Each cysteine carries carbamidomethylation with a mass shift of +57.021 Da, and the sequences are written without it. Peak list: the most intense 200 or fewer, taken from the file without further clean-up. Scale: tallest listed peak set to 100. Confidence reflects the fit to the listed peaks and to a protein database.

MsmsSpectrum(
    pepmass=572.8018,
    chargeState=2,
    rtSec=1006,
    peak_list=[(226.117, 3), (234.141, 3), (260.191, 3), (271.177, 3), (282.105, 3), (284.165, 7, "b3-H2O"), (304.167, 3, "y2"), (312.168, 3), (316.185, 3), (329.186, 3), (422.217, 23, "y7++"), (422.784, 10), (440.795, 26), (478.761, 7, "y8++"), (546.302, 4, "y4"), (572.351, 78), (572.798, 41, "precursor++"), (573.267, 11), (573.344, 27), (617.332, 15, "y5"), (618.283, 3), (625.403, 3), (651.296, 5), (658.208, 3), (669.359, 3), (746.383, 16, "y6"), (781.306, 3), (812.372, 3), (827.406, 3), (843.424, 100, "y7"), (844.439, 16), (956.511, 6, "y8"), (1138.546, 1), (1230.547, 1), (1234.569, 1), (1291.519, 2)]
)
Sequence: STLPEANKER
How sure: 99%
Chemical formula: C47H81N15O18
Matched intensity: 50%
Bond coverage: 6 of 9
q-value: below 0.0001
Order taken from the database: S1-T2, N7-K8, E9-R10

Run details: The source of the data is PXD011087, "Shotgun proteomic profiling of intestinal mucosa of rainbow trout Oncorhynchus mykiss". Taxon: Oncorhynchus mykiss. Digestion protease: trypsin. The experiment used TripleTOF 5600 as its mass spectrometer.